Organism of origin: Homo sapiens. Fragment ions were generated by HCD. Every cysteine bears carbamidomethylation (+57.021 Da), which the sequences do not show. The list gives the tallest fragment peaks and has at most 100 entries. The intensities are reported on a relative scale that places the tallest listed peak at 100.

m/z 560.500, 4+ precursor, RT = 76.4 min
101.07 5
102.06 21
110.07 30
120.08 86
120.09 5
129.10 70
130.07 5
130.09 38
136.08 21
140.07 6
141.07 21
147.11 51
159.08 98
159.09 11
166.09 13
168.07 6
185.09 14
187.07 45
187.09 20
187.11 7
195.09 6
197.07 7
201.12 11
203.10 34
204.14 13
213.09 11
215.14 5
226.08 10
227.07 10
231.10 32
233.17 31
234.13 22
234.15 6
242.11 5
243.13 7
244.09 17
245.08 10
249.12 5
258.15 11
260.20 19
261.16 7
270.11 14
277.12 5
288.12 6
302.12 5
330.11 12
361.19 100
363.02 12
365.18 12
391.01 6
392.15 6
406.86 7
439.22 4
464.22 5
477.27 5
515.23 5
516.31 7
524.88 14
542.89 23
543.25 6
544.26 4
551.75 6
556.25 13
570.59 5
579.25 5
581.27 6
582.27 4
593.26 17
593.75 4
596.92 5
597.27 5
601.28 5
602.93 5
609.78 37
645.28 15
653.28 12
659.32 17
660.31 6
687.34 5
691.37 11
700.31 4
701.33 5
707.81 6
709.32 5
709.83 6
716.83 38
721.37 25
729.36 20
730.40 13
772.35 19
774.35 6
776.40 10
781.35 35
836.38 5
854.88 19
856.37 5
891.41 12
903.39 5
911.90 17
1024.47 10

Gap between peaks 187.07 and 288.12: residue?
Here the gap is 101.05, a match for threonine (T) with its residue mass of 101.05.

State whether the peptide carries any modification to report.
No, none.

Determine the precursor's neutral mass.
First m/z − 1.00728, then × 4: 2237.971 Da.

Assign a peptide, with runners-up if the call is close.
DATENFEDVGHSTDAREMSK
Match confidence: secure
Other contenders: none in contention

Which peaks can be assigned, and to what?
- y1, 147.11
- y2, 234.15
- y3, 365.18
- y6, 721.37
- y6++, 361.19
- y7, 836.38
- y9, 1024.47
- y10++, 581.27
- y11++, 609.78
- y11+++, 406.86
- y12++, 659.32
- y13++, 716.83
- y14++, 781.35
- y15++, 854.88
- y16++, 911.90
- b2, 187.07
- b3, 288.12
- y1-H2O, 129.10
- y1-NH3, 130.09
- y11-NH3++, 601.28
- y13-H2O++, 707.81
- y14-H2O++, 772.35
- y16-NH3++, 903.39
- b3-H2O, 270.11
- a2, 159.08
- int(GH), 195.09
- int(TE-CO), 203.10
- int(TE-H2O), 213.09
- int(EN-H2O), 226.08
- int(ED-H2O), 227.07
- int(TE), 231.10
- int(EN), 244.09
- int(ED), 245.08
- int(FE-CO), 249.12
- int(FE), 277.12
- int(FED), 392.15
- immonium E, 102.06
- immonium H, 110.07
- immonium F, 120.08